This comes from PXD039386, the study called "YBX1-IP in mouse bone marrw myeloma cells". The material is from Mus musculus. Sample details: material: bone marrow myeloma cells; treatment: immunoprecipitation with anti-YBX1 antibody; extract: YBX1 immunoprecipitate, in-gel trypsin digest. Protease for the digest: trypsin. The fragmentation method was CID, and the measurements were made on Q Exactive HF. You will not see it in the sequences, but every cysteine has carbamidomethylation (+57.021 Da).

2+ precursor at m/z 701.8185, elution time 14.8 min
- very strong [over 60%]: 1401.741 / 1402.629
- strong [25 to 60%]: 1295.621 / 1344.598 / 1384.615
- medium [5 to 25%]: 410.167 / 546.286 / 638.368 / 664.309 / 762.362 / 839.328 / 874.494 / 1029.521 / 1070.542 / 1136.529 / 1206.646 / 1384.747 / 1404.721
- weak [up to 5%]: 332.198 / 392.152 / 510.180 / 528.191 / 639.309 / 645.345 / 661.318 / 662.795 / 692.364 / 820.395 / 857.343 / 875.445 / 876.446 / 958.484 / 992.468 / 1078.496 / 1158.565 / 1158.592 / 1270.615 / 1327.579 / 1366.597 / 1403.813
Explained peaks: nothing assigned
Best candidate: none found